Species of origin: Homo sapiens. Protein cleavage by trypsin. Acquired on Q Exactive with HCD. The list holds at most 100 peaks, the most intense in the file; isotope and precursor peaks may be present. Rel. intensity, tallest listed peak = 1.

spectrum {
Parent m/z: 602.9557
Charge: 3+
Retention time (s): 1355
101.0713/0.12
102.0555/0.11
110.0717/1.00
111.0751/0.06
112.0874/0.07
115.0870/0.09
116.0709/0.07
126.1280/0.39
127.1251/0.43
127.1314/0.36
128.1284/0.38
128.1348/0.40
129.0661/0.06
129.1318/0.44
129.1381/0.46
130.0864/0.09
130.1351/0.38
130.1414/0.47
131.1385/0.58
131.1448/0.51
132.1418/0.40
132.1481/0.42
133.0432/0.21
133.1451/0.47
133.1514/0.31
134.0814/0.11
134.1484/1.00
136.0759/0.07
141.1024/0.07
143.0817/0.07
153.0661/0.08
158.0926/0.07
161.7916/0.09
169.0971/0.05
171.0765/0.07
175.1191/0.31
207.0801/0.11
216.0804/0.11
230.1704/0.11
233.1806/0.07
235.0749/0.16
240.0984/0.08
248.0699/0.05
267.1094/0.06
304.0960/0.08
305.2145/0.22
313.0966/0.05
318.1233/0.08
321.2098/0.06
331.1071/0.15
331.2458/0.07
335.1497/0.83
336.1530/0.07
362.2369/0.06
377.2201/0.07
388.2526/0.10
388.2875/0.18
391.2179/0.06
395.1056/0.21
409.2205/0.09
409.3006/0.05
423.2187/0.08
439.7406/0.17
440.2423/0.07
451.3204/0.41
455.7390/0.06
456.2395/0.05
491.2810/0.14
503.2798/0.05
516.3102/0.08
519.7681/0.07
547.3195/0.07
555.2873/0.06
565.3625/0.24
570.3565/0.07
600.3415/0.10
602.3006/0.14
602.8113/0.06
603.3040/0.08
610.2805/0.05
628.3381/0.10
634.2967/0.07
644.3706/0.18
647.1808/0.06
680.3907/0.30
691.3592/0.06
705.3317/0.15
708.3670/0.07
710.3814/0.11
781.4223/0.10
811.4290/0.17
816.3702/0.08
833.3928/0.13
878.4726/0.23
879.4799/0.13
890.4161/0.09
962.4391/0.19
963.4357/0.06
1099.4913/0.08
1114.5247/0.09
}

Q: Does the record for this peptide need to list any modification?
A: Yes, modified as follows: a TMTpro tag on the N-terminus, oxidation on M1 and carbamidomethylation on C11.

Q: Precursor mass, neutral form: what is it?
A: In daltons, 1805.845, from (m/z − 1.00728) × 3.

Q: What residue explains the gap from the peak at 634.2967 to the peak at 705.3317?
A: The gap comes to 71.0350. The residue that fits is alanine (A), residue mass 71.0371.

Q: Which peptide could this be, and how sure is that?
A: (+304.21)-M(+15.99)QQHEQALADC(+57.02)R
Assignment confidence: very high, 99%
Next best: none close

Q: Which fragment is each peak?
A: 175.1191 y1 +R, 335.1497 y2 +C(+57.02), 634.2967 y5 +LAD, 705.3317 y6 +A, 833.3928 y7 +Q, 962.4391 y8 +E, 1099.4913 y9 +H, 708.3670 b3 +(+304.21)-M(+15.99)QQ, 423.2187 b4^2+ +H, 158.0926 y1-17, 318.1233 y2-17, 816.3702 y7-17, 516.3102 b2-64, 644.3706 b3-64, 101.0713 immonium Q, 102.0555 immonium E, 110.0717 immonium H, 112.0874 immonium R-17, 133.0432 immonium C(cam), 305.2145 tag ion, 126.1280 tag reporter, 127.1251 tag reporter, 127.1314 tag reporter, 128.1284 tag reporter, 128.1348 tag reporter, 129.1318 tag reporter, 129.1381 tag reporter, 130.1351 tag reporter, 130.1414 tag reporter, 131.1385 tag reporter, 131.1448 tag reporter, 132.1418 tag reporter, 132.1481 tag reporter, 133.1451 tag reporter, 133.1514 tag reporter, 134.1484 tag reporter, 111.0751 immonium H M+1, 336.1530 y2 M+1, 963.4357 y8 M+1

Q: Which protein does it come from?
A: E3 ubiquitin-protein ligase CHIP (STUB1, Q9UNE7), residues 73 to 84.

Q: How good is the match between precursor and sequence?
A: The theoretical m/z is 602.9564, which gives an error of -1.1 ppm.